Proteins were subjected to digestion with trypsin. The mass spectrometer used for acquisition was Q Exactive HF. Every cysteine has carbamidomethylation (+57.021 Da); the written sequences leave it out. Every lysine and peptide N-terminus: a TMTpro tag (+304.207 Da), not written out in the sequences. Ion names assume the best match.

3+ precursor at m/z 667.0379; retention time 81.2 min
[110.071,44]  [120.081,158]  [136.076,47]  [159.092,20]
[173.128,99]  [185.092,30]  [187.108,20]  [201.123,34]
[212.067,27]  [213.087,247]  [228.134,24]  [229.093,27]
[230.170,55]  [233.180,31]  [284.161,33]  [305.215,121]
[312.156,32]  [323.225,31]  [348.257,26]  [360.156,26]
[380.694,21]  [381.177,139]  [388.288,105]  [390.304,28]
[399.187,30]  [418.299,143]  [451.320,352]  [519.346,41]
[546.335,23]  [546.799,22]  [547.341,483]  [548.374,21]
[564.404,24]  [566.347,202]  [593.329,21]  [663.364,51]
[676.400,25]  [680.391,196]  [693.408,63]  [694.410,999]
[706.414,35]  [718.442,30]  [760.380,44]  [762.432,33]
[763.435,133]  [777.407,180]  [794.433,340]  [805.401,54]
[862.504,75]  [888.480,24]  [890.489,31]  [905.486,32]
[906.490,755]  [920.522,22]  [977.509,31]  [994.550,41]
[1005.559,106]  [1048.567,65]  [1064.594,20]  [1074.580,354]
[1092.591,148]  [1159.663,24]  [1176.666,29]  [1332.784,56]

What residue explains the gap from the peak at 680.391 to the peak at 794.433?
The spacing comes out at 114.042. That corresponds to asparagine (N), residue mass 114.043.

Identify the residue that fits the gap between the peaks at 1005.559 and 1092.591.
A gap of 87.032 fits serine (S), residue mass 87.032.

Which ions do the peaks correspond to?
{"120.081": "imm(F)", "173.128": "SI-28 internal", "185.092": "PD-28 internal", "187.108": "VS internal", "201.123": "SI internal", "213.087": "PD internal", "228.134": "IN internal", "229.093": "NN internal", "305.215": "whole tag", "312.156": "PDV internal", "360.156": "FPD internal", "390.304": "a1", "399.187": "PDVS internal", "418.299": "b1", "451.320": "y1", "519.346": "a2", "547.341": "b2", "566.347": "y2", "663.364": "y3-17", "676.400": "b3-18", "680.391": "y3", "694.410": "b3", "777.407": "y4-17", "794.433": "y4", "888.480": "b5-18", "890.489": "y5-17", "906.490": "b5", "994.550": "y6", "1005.559": "b6", "1064.594": "a7", "1074.580": "b7-18", "1092.591": "b7"}

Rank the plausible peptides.
LEFPDVSINNDK
Certainty: 99%

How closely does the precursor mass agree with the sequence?
Calc. m/z 667.0379, error 0.0 ppm.

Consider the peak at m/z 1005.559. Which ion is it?
m/z 1005.559 is due to b6, that is, the first 6 residues (LEFPDV), charge 1+.